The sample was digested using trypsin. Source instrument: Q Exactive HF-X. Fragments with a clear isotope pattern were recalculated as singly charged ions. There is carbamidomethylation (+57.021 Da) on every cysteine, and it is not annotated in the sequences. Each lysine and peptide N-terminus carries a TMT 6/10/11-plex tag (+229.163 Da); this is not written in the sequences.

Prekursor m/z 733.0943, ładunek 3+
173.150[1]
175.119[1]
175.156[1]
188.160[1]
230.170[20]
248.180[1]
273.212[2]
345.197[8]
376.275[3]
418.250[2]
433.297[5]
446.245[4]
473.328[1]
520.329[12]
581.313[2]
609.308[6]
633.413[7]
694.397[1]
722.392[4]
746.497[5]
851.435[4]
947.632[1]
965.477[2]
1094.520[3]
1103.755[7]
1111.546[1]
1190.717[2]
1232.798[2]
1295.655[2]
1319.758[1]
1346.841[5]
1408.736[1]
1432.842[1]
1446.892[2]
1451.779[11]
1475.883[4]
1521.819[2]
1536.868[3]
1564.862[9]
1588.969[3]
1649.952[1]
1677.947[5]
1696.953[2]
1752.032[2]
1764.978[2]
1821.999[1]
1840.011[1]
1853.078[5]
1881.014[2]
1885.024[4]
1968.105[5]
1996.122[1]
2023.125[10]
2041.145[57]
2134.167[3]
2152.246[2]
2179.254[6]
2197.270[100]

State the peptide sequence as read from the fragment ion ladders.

Precursor m/z 733.0943 at 3+ works out to 2196.261 Da neutral mass.

y ions in order from the C-terminus, measured from water plus a proton (19.018):
y1 376.275: +357.257 = K(+229.16)
y2 433.297: +57.022 = G
y3 520.329: +87.032 = S
y4 633.413: +113.084 = L/I
y5 746.497: +113.084 = L/I
y6 1103.755: +357.258 = K(+229.16)
y7 1232.798: +129.043 = E
y8 1346.841: +114.043 = N
y9 1475.883: +129.042 = E
y10 1588.969: +113.086 = L/I
y11 1752.032: +163.063 = Y
y12 1853.078: +101.046 = T
Interval from the last y ion to the full peptide (MH+): 344.19 = D with the terminal +229.16

b-ion ladder, read starting at the N-terminus, from a single proton (1.007):
b1 345.197: +344.190 = D with the terminal +229.16
b2 446.245: +101.048 = T
b3 609.308: +163.063 = Y
b4 722.392: +113.084 = L/I
b5 851.435: +129.043 = E
b6 965.477: +114.042 = N
b7 1094.520: +129.043 = E
b8 1451.779: +357.259 = K(+229.16)
b9 1564.862: +113.083 = L/I
b10 1677.947: +113.085 = L/I
b11 1764.978: +87.031 = S
b12 1821.999: +57.021 = G
End of the b ladder to MH+ - H2O: 357.26 = K(+229.16)

The peptide matched here is DTYIENEKLISGK; its mass is calculated as 2196.261 Da. These steps cannot tell L from I.

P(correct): 0.99
Explained peaks: 2197.270: prec | 230.170: intact tag | 520.329: y3 | 1451.779: b8 | 1564.862: b9 | 345.197: b1 | 633.413: y4 | 1103.755: y6 | 609.308: b3 | 1346.841: y8 | 1853.078: y12 | 746.497: y5 | 1677.947: b10 | 433.297: y2 | 722.392: b4 | 851.435: b5 | 1475.883: y9 | 446.245: b2 | 1536.868: a9 | 1094.520: b7 | 376.275: y1 | 1588.969: y10 | 1752.032: y11 | 1764.978: b11 | 965.477: b6 | 581.313: a3 | 1232.798: y7 | 418.250: a2 | 1649.952: a10 | 694.397: a4 | 1821.999: b12